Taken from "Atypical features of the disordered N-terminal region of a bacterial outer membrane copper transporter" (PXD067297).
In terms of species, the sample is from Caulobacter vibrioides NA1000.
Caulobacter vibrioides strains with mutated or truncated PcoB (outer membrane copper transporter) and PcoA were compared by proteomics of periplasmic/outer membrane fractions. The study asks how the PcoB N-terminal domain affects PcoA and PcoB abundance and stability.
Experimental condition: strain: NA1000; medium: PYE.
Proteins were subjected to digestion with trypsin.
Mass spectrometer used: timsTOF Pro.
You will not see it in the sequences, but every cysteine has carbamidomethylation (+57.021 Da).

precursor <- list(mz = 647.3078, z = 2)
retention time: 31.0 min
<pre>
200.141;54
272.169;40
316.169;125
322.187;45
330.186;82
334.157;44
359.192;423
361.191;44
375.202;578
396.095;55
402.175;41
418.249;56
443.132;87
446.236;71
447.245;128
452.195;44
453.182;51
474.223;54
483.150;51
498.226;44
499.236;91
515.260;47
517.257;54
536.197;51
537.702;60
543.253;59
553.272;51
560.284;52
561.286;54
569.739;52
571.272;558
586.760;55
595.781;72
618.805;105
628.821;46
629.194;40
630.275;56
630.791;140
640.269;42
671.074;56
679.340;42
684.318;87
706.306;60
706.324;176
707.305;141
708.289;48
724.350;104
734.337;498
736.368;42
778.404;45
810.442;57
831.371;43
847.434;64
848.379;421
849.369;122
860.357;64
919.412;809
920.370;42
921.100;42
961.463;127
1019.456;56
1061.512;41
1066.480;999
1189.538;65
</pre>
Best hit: NLFANYPDPDK
Certainty: 0.99
Formula: C59H84N14O19 | Calculated mass: 1292.6037 Da | Matched intensity: 59% | Cleavages seen: 7 of 10 | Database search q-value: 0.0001 | From protein: TonB-dependent outer membrane receptor (CCNA_01149, A0A0H3C8R7) | Protein's organism: Caulobacter vibrioides
Peak assignments:
a2+	200.14
y3+	359.19
b3+	375.20
b4+	446.24
y4+	474.22
b5-NH3+	543.25
b5+	560.28
y5+	571.27
b6-NH3+	706.32
y6+	734.34
y7+	848.38
y8+	919.41
y9+	1066.48